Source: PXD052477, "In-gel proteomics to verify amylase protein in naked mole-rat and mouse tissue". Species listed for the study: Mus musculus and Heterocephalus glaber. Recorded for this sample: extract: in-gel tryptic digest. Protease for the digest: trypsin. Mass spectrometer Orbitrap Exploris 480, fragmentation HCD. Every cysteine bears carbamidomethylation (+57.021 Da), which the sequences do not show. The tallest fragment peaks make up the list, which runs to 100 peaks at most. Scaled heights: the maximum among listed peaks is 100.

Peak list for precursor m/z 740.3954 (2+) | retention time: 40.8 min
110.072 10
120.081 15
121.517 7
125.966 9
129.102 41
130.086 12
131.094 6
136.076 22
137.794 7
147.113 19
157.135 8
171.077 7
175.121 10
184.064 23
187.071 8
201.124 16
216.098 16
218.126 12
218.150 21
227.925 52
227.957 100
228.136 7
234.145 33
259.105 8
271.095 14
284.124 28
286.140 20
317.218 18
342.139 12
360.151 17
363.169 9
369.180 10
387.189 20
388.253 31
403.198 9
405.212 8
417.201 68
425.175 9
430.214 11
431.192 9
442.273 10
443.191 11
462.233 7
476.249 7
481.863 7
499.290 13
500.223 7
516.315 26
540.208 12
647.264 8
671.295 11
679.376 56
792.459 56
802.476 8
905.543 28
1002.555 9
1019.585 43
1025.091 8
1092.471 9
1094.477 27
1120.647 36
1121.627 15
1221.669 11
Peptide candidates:
1. GSNTTNLLYQAVAK - 99%
Modified residues: none
Calculated monoisotopic mass: 1478.7729 Da
Error: +2.3 ppm
Source protein: Cytochrome b-c1 complex subunit 2, mitochondrial (LOC101707508, G5BV89)
Position in protein: 302-315
Observed mass: 1478.776 Da
Peak annotations:
y1-H2O	129.10
y1-NH3	130.09
imm(Y)	136.08
y1	147.11
y2-NH3	201.12
int(NT)	216.10
y2	218.15
int(NL)	228.14
b3	259.11
y3	317.22
b4-H2O	342.14
b4	360.15
int(YQA)	363.17
y4	388.25
int(LYQ)	405.21
int(NTTN)	431.19
b5-H2O	443.19
int(YQAV)	462.23
int(LYQA)	476.25
y5-NH3	499.29
y5	516.32
b7-NH3	671.30
y6	679.38
y7	792.46
y8	905.54
y9-NH3	1002.56
y9	1019.59
y10	1120.65
y11	1221.67